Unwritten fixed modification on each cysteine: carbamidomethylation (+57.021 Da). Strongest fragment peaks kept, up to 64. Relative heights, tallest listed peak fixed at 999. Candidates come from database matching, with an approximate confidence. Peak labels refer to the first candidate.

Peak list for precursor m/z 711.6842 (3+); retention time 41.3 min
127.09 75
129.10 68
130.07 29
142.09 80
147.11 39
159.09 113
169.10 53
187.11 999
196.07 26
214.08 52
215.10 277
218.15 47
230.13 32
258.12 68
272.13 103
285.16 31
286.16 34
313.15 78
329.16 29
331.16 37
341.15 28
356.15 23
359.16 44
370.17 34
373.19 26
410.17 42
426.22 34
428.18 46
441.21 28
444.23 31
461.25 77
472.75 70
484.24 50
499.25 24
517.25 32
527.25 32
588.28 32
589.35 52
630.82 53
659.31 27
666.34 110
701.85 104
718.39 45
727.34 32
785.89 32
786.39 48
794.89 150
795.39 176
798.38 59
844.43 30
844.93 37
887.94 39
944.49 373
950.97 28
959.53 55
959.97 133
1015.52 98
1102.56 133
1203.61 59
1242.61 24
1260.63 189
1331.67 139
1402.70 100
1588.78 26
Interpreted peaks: y1 +K 147.11, y2 +A 218.15, y4 +GW 461.25, y5 +K 589.35, y6 +E 718.39, y8 +PE 944.49, y8²⁺ 472.75, y9 +A 1015.52, y10 +S 1102.56, y11 +T 1203.61, y12 +G 1260.63, y12²⁺ 630.82, y13 +A 1331.67, y13²⁺ 666.34, y14 +A 1402.70, y14²⁺ 701.85, y15 +W 1588.78, y15²⁺ 794.89, y16²⁺ +V 844.43, y17²⁺ +S 887.94, y19²⁺ +GS 959.97, b2 +DV 215.10, b3 +G 272.13, b4 +S 359.16, y1-H2O 129.10, y4-NH3 444.23, y12-H2O 1242.61, y15-H2O²⁺ 785.89, y15-NH3²⁺ 786.39, y19-H2O²⁺ 950.97, b4-H2O 341.15, b5-H2O 428.18, b6-H2O 527.25, a2 187.11, a4 331.16, int(AP) 169.10, int(WA-CO) 230.13, int(WA) 258.12, int(VW) 286.16, int(WAA) 329.16, int(PEE) 356.15, int(SVW) 373.19, int(PEEK) 484.24, int(PEEKGW) 727.34, W immonium 159.09, y15²⁺ M+1 795.39, y16²⁺ M+1 844.93
Candidate sequences: {"DVGSSVWAAGTSAPEEKGWAK": "confident"}
Theoretical neutral mass: 2132.0174 Da | Share of listed intensity explained: 86%

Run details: Biological source: Homo sapiens. Enzymatic digestion was performed using trypsin. Method used for fragmentation: HCD.